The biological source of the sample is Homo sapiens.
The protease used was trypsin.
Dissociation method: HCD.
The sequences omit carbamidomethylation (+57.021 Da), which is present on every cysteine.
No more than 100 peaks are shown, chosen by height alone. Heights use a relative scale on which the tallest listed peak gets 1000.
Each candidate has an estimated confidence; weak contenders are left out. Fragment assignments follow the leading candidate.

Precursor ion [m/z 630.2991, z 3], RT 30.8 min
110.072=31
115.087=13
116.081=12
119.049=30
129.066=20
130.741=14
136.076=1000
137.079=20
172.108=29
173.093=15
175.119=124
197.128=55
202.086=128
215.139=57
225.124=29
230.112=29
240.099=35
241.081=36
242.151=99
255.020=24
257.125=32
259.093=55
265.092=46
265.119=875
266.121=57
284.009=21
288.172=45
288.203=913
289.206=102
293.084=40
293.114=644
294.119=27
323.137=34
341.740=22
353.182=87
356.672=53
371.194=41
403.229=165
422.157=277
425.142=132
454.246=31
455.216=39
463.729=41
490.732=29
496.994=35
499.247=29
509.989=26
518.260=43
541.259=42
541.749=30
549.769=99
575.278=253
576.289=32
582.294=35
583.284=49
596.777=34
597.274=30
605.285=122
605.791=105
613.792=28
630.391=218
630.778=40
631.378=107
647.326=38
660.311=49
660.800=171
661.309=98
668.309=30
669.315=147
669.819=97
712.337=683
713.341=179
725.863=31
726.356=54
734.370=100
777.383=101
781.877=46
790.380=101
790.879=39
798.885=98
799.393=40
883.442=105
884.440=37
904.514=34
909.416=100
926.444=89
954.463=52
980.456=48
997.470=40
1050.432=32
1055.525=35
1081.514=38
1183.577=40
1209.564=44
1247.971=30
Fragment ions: [(175.12, "y1+ +R"), (288.20, "y2+ +L"), (403.23, "y3+ +D"), (518.26, "y4+ +D"), (575.28, "y5+ +G"), (712.34, "y6+ +H"), (356.67, "y6++"), (926.44, "y8+ +GR[Deamidated]"), (463.73, "y8++"), (499.25, "y9++ +A"), (549.77, "y10++ +T"), (613.79, "y11++ +Q"), (734.37, "y13++ +LQ"), (798.89, "y14++ +E"), (293.11, "b2+ +YE"), (422.16, "b3+ +E"), (909.42, "y8-NH3+"), (455.22, "y8-NH3++"), (980.46, "y9-NH3+"), (490.73, "y9-NH3++"), (541.26, "y10-NH3++"), (1209.56, "y11-NH3+"), (605.29, "y11-NH3++"), (669.32, "y12-NH3++"), (790.38, "y14-NH3++"), (265.12, "a2+"), (129.07, "int(AG)"), (173.09, "int(TA)"), (230.11, "int(QT)"), (241.08, "int(EE-H2O)"), (242.15, "int(LQ)"), (257.13, "int(QQ)"), (259.09, "int(EE)"), (353.18, "int(ELQ-H2O)"), (371.19, "int(ELQ)"), (425.14, "int(HGDD)"), (110.07, "imm(H)"), (136.08, "imm(Y)"), (137.08, "imm(Y) 13C"), (266.12, "a2+ 13C"), (289.21, "y2+ 13C"), (294.12, "b2+ 13C"), (605.79, "y11-NH3++ 13C"), (669.82, "y12-NH3++ 13C"), (713.34, "y6+ 13C"), (790.88, "y14-NH3++ 13C"), (799.39, "y14++ 13C")]
Top hit: YEELQQTAGR[Deamidated]HGDDLR (99%)
Modified residues: citrullination on R10; Explained intensity: 76%; Backbone bonds with an ion: 12 of 15; Precursor neutral mass: 1887.875 Da; Residues whose order the peaks leave open: Y1-E2, L4-Q5, G9-R10